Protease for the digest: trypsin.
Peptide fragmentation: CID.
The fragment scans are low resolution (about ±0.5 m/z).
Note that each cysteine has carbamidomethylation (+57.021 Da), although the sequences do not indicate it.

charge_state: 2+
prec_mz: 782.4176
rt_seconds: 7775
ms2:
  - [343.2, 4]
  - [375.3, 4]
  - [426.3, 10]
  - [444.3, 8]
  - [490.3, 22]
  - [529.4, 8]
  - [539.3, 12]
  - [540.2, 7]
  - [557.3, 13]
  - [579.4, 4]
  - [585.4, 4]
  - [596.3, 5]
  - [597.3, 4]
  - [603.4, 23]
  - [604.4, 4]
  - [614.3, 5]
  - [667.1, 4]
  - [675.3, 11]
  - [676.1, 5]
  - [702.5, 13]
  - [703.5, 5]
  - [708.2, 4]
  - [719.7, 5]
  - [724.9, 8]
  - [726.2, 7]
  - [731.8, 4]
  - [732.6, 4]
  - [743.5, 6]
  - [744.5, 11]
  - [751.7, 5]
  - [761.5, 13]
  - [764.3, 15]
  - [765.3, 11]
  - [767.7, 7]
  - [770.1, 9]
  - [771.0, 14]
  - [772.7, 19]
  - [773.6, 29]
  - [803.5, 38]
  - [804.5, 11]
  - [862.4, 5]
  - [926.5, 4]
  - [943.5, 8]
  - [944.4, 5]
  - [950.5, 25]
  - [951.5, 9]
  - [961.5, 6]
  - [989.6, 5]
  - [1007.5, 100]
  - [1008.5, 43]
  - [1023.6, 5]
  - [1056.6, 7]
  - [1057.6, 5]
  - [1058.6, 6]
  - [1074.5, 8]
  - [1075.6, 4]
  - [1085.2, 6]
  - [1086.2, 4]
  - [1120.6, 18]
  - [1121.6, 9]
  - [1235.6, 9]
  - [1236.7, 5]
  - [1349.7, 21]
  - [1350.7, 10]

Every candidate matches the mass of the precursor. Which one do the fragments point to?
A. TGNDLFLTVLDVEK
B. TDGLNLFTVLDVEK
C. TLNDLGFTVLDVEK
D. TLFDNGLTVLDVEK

C fits best.

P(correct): 0.99
Peak annotations: 375.3 [y3], 426.3 [b4-H2O], 444.3 [b4], 490.3 [y4], 529.4 [a5], 539.3 [b5-H2O], 557.3 [b5], 585.4 [y5-H2O], 596.3 [b6-H2O], 603.4 [y5], 604.4 [y5 13C], 614.3 [b6], 675.3 [y12^2+], 702.5 [y6], 703.5 [y6 13C], 743.5 [b7-H2O], 761.5 [b7], 773.6 [parent-H2O^2+], 803.5 [y7], 804.5 [y7 13C], 862.4 [b8], 943.5 [b9-H2O], 950.5 [y8], 951.5 [y8 13C], 961.5 [b9], 989.6 [y9-H2O], 1007.5 [y9], 1008.5 [y9 13C], 1056.6 [b10-H2O], 1074.5 [b10], 1075.6 [b10 13C], 1120.6 [y10], 1121.6 [y10 13C], 1235.6 [y11], 1236.7 [y11 13C], 1349.7 [y12], 1350.7 [y12 13C]